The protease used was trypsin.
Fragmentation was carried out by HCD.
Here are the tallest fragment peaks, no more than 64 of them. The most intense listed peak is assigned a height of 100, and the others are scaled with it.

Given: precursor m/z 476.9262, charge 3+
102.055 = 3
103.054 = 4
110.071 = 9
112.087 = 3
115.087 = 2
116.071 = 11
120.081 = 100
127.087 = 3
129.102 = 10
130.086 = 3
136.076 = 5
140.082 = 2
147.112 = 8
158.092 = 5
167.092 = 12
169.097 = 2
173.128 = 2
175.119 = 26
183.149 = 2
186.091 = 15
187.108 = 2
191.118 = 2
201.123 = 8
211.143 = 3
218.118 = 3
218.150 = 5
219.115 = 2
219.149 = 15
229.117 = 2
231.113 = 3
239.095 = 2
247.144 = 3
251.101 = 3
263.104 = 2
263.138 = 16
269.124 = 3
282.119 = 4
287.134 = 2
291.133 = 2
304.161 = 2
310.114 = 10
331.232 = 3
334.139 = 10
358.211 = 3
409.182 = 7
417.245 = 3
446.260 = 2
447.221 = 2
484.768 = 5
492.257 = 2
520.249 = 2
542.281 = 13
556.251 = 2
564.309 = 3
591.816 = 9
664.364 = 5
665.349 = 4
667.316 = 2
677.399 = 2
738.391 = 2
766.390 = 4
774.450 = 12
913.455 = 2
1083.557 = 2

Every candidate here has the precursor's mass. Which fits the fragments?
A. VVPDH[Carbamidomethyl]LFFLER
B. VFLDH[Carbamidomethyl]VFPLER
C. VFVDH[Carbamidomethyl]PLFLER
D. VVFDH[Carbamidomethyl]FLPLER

VFVDH[Carbamidomethyl]PLFLER, listed as C. b and y ions matched in the spectrum: 5 for A, 6 for B, 12 for C and 8 for D.

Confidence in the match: 0.90
Ions assigned:
  102.06 imm E
  110.07 imm H
  112.09 imm R-NH3
  120.08 imm F
  158.09 y1-NH3+
  175.12 y1+
  183.15 int. PL-CO
  211.14 int. PL
  219.15 a2+
  247.14 b2+
  282.12 int. DH[Carbamidomethyl]-CO
  287.13 y2-NH3+
  304.16 y2+
  310.11 int. DH[Carbamidomethyl]
  358.21 int. PLF
  409.18 int. VDH[Carbamidomethyl]
  417.25 y3+
  484.77 y7++
  520.25 int. DH[Carbamidomethyl]PL
  542.28 y8++
  556.25 int. FVDH[Carbamidomethyl]
  564.31 y4+
  591.82 y9++
  665.35 y10++
  677.40 y5+
  774.45 y6+
  1083.56 y8+